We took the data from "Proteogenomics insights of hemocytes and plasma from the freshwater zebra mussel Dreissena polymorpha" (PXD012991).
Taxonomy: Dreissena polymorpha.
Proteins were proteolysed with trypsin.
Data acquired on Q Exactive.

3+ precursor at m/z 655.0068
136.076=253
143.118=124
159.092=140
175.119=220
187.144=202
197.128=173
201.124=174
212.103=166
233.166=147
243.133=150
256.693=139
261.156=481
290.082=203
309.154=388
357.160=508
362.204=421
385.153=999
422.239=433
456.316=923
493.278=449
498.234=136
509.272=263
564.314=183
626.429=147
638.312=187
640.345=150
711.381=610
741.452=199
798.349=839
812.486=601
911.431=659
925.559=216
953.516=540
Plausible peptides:
* APPNIAFLEVLC[Carbamidomethyl]EFTNK: 0.99
Modifications: carbamidomethylation on C12
Calculated mass: 1961.9921 Da
Bonds covered: 10 of 16
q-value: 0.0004
Source protein: Cohesin subunit SCC3/SA HEAT-repeats domain-containing protein (DPMN_133208, A0A9D4FY10)
Protein positions: 559-575
Neutral mass: 1961.999 Da
Order not fixed by the main ion series: A1-I5, L8-E9, N16-K17
Fragment assignments: [(261.156, "y2"), (362.204, "y3"), (509.272, "y4"), (638.312, "y5"), (798.349, "y6"), (911.431, "y7"), (493.278, "b5"), (564.314, "b6"), (711.381, "b7"), (953.516, "b9"), (212.103, "int. PN"), (243.133, "int. LE"), (290.082, "int. C[Carbamidomethyl]E"), (309.154, "int. PPN"), (422.239, "int. PPNI"), (640.345, "int. PPNIAF")]